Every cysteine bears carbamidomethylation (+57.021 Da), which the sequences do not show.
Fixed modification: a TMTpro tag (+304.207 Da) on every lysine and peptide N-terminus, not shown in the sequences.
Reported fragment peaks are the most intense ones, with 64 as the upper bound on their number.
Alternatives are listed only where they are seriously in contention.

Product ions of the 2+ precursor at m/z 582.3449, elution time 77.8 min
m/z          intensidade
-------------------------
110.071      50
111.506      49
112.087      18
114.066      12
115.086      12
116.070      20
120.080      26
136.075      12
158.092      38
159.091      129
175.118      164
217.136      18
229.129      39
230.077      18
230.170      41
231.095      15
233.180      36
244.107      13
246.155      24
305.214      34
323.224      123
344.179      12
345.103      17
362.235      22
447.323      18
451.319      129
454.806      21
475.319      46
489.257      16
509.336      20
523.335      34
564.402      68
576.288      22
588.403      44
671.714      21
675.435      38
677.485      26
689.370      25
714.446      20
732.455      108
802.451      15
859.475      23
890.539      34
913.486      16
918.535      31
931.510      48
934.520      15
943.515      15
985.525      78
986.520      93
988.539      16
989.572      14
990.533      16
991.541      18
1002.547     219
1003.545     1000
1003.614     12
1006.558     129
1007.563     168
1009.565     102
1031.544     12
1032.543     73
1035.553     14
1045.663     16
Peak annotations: y1 at 175.12, y2 at 246.16, y4 at 489.26, y5 at 576.29, y6 at 689.37, y7 at 802.45, b1 at 362.24, b2 at 475.32, b3 at 588.40, b4 at 675.44, b5 at 732.46, b6 at 918.54, b7 at 989.57, y1-NH3 at 158.09, y2-NH3 at 229.13, b5-H2O at 714.45, a2 at 447.32, a6 at 890.54, imm R-NH3 at 112.09, imm W at 159.09, cleaved tag at 305.21
Best hit: GLLSGWAR (confident, 99%)
Elemental formula: C47[13C]7H87N13[15N]2O13 | Calculated monoisotopic mass: 1162.6783 Da | Error: -2.6 ppm | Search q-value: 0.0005 | From protein: Vitamin K-dependent protein Z (PROZ, P22891) | Position in protein: 298-305 | Observed mass: 1162.675 Da

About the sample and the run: The sample was sourced from Homo sapiens. Enzyme: trypsin. Acquired on Orbitrap Exploris 480 with HCD.